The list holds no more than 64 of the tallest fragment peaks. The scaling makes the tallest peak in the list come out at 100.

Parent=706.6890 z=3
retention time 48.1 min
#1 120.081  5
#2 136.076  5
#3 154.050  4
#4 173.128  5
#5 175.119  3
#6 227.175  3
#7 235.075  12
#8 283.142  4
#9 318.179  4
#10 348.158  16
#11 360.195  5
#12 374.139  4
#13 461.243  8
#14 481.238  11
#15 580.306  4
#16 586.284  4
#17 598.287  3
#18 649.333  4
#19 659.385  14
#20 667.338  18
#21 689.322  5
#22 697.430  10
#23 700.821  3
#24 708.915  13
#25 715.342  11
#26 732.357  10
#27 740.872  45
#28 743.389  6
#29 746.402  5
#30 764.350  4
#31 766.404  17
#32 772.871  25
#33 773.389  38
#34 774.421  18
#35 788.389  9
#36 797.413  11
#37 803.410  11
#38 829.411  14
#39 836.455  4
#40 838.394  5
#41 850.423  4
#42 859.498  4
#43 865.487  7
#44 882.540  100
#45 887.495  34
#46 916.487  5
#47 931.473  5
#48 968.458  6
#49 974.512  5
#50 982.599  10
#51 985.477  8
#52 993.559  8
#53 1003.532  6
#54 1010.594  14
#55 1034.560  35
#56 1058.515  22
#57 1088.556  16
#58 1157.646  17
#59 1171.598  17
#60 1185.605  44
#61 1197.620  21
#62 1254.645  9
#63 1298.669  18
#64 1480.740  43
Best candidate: SM(ox)LIIPEMIGNVVSVYNGK with a potassium ion in place of a proton (+37.956 Da); the site is not settled [good, 90%]
From protein: 40S ribosomal protein S15 (PPAR00522_LOCUS2500, A0A7S0UPX5); Measured neutral mass: 2117.045 Da
Identified fragments:
  136.08 Y immonium
  235.08 b(2)
  318.18 y(3)
  348.16 b(3)
  461.24 b(4)
  481.24 y(4)
  580.31 y(5)
  649.33 y(6)-H2O
  667.34 y(6)
  715.34 y(13)-H2O 2+
  764.35 y(14)-NH3 2+
  766.40 y(7)
  772.87 y(14) 2+
  829.41 y(15) 2+
  838.39 b(7)
  865.49 y(8)

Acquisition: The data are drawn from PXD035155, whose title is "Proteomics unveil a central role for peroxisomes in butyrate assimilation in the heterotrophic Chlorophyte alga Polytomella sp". The biological source of the sample is Polytomella sp. SAG 198.80. Sample conditions: strain: SAG 198.80; material: cells; medium: HAP medium with acetate (1 gC/L); time: exponential growth phase. Proteins were cut into peptides with trypsin. Analysis was carried out on Q Exactive HF.